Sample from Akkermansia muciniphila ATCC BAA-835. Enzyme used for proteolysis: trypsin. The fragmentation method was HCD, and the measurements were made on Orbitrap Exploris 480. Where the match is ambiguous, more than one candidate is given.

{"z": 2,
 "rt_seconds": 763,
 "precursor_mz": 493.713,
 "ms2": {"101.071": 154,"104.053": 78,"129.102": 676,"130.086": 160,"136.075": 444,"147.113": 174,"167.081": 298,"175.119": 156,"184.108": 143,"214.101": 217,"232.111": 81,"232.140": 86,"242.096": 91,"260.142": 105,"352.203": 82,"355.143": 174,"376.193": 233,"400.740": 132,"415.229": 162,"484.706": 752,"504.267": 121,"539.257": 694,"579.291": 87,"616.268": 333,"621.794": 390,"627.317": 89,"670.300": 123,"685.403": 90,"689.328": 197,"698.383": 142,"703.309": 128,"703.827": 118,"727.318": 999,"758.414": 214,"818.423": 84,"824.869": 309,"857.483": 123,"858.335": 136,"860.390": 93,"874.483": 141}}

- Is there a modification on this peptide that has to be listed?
  No, none.

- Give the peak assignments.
  y1 = 175.119 | y3 = 376.193 | y4 = 539.257 | y5 = 670.300 | y6 = 727.318 | b2-H2O = 242.096 | a1 = 101.071 | a2 = 232.111 | parent-H2O^2 = 484.706 | immonium M = 104.053 | immonium Y = 136.075

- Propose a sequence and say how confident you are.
  QMGMYNSR (near certain, 99%)